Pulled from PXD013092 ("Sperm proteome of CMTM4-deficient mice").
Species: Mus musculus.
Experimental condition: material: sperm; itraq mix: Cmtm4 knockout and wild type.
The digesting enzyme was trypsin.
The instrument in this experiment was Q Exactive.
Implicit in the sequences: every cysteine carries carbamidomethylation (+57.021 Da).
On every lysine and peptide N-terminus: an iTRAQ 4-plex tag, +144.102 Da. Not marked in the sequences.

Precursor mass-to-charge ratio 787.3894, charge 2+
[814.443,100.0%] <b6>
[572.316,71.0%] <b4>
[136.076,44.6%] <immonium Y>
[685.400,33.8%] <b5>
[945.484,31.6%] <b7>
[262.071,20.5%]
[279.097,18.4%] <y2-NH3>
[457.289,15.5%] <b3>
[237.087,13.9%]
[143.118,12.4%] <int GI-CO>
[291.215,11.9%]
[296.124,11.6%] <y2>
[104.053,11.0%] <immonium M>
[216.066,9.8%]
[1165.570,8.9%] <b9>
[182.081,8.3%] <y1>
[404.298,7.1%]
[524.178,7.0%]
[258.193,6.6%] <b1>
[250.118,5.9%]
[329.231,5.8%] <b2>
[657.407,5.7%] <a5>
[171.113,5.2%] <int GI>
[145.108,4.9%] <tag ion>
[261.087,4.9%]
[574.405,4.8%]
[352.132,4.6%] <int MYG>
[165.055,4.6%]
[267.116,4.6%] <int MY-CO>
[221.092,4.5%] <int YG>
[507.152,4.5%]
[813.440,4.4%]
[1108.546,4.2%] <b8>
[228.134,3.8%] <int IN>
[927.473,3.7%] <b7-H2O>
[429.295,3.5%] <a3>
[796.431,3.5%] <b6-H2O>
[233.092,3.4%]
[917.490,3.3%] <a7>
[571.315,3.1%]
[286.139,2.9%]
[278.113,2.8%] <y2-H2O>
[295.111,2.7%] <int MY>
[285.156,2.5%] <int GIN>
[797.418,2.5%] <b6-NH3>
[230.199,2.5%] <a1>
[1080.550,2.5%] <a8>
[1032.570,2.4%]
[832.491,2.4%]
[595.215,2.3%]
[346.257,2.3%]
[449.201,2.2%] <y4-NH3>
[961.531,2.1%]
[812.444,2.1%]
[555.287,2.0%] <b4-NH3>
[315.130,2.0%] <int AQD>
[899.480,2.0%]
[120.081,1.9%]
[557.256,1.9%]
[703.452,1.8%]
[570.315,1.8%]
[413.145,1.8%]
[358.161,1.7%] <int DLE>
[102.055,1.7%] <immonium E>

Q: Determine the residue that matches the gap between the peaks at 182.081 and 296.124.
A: The observed gap, 114.043, agrees with the residue mass of asparagine (N), 114.043.

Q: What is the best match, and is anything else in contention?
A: IAQDLEMYGINY
Assignment confidence: secure

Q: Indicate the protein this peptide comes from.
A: Ezrin (Ezr, P26040), residues 194 to 205.